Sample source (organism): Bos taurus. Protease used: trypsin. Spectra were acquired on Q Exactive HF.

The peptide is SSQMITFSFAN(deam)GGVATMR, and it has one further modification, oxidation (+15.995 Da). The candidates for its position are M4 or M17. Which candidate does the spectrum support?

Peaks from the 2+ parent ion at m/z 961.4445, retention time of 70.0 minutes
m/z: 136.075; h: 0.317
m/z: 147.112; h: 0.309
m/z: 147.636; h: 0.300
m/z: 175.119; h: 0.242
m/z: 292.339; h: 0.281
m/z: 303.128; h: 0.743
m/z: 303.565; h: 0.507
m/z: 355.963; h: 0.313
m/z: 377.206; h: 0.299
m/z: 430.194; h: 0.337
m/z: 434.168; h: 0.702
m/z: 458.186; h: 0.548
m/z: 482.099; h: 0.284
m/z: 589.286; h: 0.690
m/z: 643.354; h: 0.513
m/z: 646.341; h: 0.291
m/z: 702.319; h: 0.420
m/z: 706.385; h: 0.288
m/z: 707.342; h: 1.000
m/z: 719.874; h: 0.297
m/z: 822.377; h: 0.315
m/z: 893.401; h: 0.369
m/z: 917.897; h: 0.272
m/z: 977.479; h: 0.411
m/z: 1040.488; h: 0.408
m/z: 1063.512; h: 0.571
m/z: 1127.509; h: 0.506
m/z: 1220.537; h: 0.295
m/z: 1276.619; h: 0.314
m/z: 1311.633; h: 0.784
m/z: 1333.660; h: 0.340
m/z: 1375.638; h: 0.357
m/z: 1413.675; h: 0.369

M17 fits b4 at 434.168, y7 at 707.342 and y11 at 1127.509; the alternative, M4, fails to. M17 is the modified position, so the peptide reads SSQMITFSFAN(deam)GGVATM(ox)R.

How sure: confident, 99%
Fragment ions: 175.119 y1 | 707.342 y7 | 822.377 y8 | 893.401 y9 | 1040.488 y10 | 1127.509 y11 | 1375.638 y13 | 303.128 b3 | 434.168 b4 | 1063.512 y11-CH4SO | 1311.633 y13-CH4SO